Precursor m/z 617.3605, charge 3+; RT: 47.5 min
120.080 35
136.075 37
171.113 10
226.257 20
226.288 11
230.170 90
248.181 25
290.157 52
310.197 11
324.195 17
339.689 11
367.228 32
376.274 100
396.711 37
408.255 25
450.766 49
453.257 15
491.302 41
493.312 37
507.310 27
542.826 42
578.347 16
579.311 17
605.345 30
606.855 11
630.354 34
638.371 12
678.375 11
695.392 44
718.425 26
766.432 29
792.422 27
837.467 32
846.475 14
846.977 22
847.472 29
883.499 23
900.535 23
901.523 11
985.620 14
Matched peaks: 376.27 y_1, 491.30 y_2, 638.37 y_3, 695.39 y_4, 766.43 y_5, 837.47 y_6, 324.20 b_3²⁺, 450.77 b_6²⁺, 507.31 b_7²⁺, 542.83 b_8²⁺, 578.35 b_9²⁺, 606.86 b_10²⁺, 339.69 y_4-NH3²⁺, 630.35 b_3-NH3, 883.50 b_6-NH3, 171.11 GI internal, 120.08 immonium F, 230.17 cleaved tag
Leading candidate: (tmt)-FRNPVGIAAGFDK(tmt)
Estimated confidence: 0.99
Formula: C80[13C]8H138N20[15N]2O21
Cleavages seen: 8 of 12
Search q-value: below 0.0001
Protein: Dihydroorotate dehydrogenase (quinone), mitochondrial (DHODH, Q02127)
Position in protein: 87-99
Neutral mass: 1849.060 Da
Order not shown by the fragments: F1-N3, P4-G6

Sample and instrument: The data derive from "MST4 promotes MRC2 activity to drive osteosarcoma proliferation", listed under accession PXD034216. Taxonomy: Homo sapiens. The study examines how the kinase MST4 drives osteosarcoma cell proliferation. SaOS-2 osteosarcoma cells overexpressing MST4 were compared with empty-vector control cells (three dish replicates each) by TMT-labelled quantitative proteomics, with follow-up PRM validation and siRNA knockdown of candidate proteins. The sample: strain: SaOS-2; material: osteosarcoma cells; tmt mix: MST4 overexpression and empty vector control, three replicates each. Digestion: trypsin. For these measurements the instrument was Orbitrap Fusion and fragmentation was done by HCD.